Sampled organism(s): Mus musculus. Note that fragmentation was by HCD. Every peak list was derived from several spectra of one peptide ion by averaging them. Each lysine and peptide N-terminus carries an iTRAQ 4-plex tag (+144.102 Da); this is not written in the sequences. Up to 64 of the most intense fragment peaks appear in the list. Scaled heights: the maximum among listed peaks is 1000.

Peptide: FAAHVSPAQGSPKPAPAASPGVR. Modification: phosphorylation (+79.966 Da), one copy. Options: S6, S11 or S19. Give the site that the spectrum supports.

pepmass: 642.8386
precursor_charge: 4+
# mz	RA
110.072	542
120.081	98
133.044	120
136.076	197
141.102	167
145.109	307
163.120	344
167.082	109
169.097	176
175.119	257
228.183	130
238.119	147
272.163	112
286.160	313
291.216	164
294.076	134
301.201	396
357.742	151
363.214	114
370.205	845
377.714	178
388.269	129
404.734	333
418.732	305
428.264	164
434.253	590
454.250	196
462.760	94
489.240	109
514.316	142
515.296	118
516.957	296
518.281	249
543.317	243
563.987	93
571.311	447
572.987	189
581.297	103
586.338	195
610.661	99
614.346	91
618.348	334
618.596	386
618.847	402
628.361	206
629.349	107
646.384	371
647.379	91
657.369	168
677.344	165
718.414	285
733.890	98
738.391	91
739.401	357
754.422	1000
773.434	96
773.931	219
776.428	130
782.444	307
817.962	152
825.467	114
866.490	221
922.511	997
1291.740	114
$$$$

The peptide is FAAHVS(ph)PAQGSPKPAPAASPGVR, with the modification on S6. Take y_14(2+) at 718.414, y_15(2+) at 782.444 and y_17(2+) at 866.490: this evidence fits S6 and not S11. The fragment evidence, y_12(2+) at 646.384, y_8 at 754.422 and y_10 at 922.511, agrees with S6 but not with S19.

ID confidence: confident, 99%
Assigned peaks:
m/z 175.119: y_1
m/z 428.264: y_4
m/z 515.296: y_5
m/z 586.338: y_6
m/z 657.369: y_7
m/z 754.422: y_8
m/z 377.714: y_8(2+)
m/z 825.467: y_9
m/z 922.511: y_10
m/z 646.384: y_12(2+)
m/z 718.414: y_14(2+)
m/z 782.444: y_15(2+)
m/z 817.962: y_16(2+)
m/z 866.490: y_17(2+)
m/z 363.214: b_2
m/z 434.253: b_3
m/z 571.311: b_4
m/z 286.160: b_4(2+)
m/z 773.434: y_15-18(2+)
m/z 773.931: y_15-17(2+)
m/z 739.401: b_6-98
m/z 370.205: b_6-98(2+)
m/z 418.732: b_7-98(2+)
m/z 454.250: b_8-98(2+)
m/z 518.281: b_9-98(2+)
m/z 543.317: a_4
m/z 618.348: prec-98(4+)
m/z 141.102: PA-28 internal
m/z 169.097: PA internal
m/z 514.316: GSPK internal
m/z 110.072: imm. H
m/z 120.081: imm. F
m/z 145.109: tag ion
m/z 618.596: prec-98(4+)+i
m/z 618.847: prec-98(4+)+2i